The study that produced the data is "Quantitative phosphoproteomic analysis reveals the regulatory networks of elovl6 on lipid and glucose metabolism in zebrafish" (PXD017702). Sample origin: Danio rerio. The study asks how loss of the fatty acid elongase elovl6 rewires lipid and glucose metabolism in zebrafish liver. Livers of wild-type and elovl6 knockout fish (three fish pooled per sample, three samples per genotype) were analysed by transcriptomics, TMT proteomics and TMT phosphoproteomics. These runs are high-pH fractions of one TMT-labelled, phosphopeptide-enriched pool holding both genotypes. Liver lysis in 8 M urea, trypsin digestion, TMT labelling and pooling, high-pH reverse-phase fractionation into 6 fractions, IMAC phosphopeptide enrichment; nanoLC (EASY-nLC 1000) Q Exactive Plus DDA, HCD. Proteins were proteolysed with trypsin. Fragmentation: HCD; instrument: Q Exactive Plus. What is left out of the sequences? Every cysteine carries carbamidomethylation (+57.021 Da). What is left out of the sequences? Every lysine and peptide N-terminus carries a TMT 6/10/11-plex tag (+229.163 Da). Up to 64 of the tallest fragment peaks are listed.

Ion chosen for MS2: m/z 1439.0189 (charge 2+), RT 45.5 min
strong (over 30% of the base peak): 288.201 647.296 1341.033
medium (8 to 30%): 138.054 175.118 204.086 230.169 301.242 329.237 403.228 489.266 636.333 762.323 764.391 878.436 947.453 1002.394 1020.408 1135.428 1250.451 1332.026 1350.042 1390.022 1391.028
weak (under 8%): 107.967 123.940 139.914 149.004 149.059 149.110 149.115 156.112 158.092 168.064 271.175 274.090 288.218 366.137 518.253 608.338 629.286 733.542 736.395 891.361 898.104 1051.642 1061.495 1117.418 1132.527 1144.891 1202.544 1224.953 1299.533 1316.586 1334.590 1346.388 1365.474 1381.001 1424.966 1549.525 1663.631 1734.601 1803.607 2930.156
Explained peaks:
y1: 175.118
y2: 288.201
y3: 403.228
y4: 518.253
y5: 647.296
y6: 762.323
y7: 891.361
y8: 1020.408
y9: 1135.428
y10: 1250.451
y11: 1365.474
b1: 329.237
b2: 489.266
b3: 636.333
b4: 764.391
b5: 878.436
y1-NH3: 158.092
y2-NH3: 271.175
y5-H2O: 629.286
y8-H2O: 1002.394
y9-H2O: 1117.418
y13-H3PO4: 1549.525
y15-H3PO4: 1734.601
b6-H3PO4: 947.453
b7-H3PO4: 1061.495
b8-H3PO4: 1132.527
b9-H3PO4: 1299.533
a1: 301.242
a3: 608.338
a4: 736.395
parent-H3PO4^2: 1390.022
intact tag: 230.169
Proposed sequence: VCFQNS(ph)NAS(ph)DDDDEEDEDDLR
Reliability: confident
Error: +0.9 ppm
Intensity explained: 62%
Bond coverage: 16 of 20
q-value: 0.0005
Protein match: Eukaryotic elongation factor 2 kinase (eef2k, E7F318)
Location: 29-49
Organism: Danio rerio